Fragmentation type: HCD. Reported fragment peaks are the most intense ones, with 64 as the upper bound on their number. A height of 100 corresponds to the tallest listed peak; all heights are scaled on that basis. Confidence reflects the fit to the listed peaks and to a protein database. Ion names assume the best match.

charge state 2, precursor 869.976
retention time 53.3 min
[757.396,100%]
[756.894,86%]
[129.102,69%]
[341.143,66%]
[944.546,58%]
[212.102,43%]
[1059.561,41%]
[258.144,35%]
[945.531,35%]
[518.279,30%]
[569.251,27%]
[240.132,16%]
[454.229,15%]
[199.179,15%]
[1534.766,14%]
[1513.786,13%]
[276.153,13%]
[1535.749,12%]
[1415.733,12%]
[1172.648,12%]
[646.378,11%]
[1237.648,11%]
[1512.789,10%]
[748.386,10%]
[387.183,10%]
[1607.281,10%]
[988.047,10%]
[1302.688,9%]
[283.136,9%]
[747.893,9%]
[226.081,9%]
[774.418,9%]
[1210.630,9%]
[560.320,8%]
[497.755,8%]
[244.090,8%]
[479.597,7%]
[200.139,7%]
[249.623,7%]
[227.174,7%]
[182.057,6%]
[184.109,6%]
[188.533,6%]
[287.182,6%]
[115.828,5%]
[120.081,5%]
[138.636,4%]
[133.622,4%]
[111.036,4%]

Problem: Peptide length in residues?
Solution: The peptide is 15 residues long.

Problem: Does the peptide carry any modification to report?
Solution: No.

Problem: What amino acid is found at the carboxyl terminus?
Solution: K, that is, lysine.

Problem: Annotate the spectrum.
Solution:
| m/z | ion |
|---|---|
| 129.102 | y1-H2O |
| 184.109 | int PN-CO |
| 199.179 | a2 |
| 212.102 | int PN |
| 226.081 | int NE-H2O |
| 227.174 | b2 |
| 244.090 | int NE |
| 258.144 | y2-H2O |
| 276.153 | y2 |
| 341.143 | int PNE |
| 387.183 | y3-H2O |
| 454.229 | int LPNE |
| 518.279 | y4 |
| 569.251 | int PNEID |
| 646.378 | y5 |
| 747.893 | y13-H2O++ |
| 748.386 | y13-NH3++ |
| 756.894 | y13++ |
| 757.396 | y6-NH3 |
| 944.546 | y8 |
| 1059.561 | y9 |
| 1172.648 | y10 |
| 1415.733 | y12 |
| 1512.789 | y13 |
| 1513.786 | y13 isotope |

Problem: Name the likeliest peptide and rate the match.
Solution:
#1 LLPNEIDGLQKLEEK (99%)

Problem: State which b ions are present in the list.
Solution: b2.